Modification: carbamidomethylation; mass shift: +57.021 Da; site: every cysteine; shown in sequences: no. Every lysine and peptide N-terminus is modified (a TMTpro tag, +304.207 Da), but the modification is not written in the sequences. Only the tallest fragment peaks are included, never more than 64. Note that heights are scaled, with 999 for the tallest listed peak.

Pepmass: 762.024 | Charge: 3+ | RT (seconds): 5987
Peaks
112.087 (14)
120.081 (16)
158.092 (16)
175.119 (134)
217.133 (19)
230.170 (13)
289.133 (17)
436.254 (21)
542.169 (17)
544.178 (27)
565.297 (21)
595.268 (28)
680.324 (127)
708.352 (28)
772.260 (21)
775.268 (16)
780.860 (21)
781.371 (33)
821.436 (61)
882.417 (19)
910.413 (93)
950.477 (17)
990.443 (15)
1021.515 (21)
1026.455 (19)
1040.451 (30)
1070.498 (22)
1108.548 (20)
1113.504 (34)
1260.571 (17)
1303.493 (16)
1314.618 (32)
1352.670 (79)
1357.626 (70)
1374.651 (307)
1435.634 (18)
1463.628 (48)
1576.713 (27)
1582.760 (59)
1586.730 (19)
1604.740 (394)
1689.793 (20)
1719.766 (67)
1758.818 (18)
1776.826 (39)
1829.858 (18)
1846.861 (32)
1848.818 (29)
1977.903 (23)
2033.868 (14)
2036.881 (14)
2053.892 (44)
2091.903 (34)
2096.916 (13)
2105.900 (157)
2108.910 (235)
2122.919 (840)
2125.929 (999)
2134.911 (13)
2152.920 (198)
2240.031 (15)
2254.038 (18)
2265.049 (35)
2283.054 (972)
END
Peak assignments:
y1: 175.119
y5: 595.268
y6: 708.352
y7: 821.436
y8: 950.477
y9: 1021.515
y10: 1108.548
y12: 1352.670
y14: 1604.740
y15: 1719.766
y16: 1848.818
b1: 436.254
b2: 565.297
b3: 680.324
b4: 781.371
b10: 1463.628
b11: 1576.713
b12: 1689.793
b13: 1776.826
y1-NH3: 158.092
y2-NH3: 289.133
y14-H2O: 1586.730
b13-H2O: 1758.818
b14-H2O: 1829.858
a10: 1435.634
imm. R-NH3: 112.087
imm. F: 120.081
Peptide: MEDTEPFSAELLSAMMR with a sodium ion in place of a proton (+21.982 Da) (unlocalised)
Assignment confidence: good, 90%
Lower-ranked matches: none found
Protein: Guanine nucleotide-binding protein G(o) subunit alpha (Gnao1, P59215)
Location: 114-130
Protein's organism: Rattus norvegicus
Precursor neutral mass: 2283.050 Da

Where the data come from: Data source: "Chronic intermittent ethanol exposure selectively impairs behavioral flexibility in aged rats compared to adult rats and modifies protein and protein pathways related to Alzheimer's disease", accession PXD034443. Taxon: Rattus norvegicus. The sample: material: hippocampus; time: aged (70 weeks old at start); tmt mix: ethanol gavage and water gavage rats; fraction: 24. Protease: trypsin. Spectrometer: Q Exactive HF.